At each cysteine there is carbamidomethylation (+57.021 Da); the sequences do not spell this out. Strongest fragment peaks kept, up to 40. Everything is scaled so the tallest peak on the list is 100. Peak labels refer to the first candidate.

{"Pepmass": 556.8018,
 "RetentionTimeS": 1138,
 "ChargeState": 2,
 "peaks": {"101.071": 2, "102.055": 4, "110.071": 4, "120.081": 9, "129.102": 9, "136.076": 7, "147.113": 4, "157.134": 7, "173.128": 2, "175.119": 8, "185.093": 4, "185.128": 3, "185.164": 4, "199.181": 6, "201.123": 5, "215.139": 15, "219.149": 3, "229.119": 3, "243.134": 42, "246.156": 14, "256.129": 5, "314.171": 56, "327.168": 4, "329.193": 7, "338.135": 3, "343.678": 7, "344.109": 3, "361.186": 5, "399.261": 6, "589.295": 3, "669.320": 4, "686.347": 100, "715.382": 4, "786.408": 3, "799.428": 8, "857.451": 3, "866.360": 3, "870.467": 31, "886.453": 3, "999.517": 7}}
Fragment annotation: {"y1": 175.119, "y2": 246.156, "y3": 361.186, "y5": 589.295, "y6": 686.347, "y6++": 343.678, "y7": 799.428, "y8": 870.467, "y9": 999.517, "b2": 243.134, "b3": 314.171, "y6-NH3": 669.320, "a2": 215.139, "internal-AI-CO": 157.134, "internal-AI": 185.128, "internal-LD-CO": 201.123, "internal-LD": 229.119, "immonium E": 102.055}
Proposed peptides: {"IEAIPLDDAR": "99%"}
Modifications: none; Molecular formula: C48H81N13O17; Precursor mass error: +1.5 ppm; Share of listed intensity explained: 77%; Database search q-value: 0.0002; Organism: Vibrio cholerae; Measured neutral mass: 1111.589 Da

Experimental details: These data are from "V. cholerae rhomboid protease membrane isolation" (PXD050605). organism=Vibrio cholerae O1 biovar El Tor str. N16961. Cells lysed by French Press, membranes pelleted by ultracentrifugation, SDS-PAGE gel cut into 10 bands, in-gel trypsin digestion, nanoLC-MS/MS on Orbitrap Fusion Lumos, data-dependent acquisition. The sample was digested using trypsin. Instrument | Orbitrap Fusion Lumos.